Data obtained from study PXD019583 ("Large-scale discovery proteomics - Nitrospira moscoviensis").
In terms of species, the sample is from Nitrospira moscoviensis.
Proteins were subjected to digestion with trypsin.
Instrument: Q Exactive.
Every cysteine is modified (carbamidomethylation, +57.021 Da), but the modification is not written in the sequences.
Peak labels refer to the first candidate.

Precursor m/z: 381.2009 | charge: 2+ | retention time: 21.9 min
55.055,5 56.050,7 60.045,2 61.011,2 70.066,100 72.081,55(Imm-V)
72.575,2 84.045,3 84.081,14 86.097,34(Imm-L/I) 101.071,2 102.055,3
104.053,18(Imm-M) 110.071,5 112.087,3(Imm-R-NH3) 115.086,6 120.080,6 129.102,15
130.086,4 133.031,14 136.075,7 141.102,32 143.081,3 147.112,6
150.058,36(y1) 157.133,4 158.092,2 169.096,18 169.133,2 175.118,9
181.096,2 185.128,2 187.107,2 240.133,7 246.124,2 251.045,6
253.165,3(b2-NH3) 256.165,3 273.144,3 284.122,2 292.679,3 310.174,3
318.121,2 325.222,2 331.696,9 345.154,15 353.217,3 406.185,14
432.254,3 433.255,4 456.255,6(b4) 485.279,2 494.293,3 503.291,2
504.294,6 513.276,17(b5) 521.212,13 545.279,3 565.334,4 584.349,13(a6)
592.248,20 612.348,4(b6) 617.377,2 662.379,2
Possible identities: {"LRADGVM": "80%"}
Measured neutral mass: 760.387 Da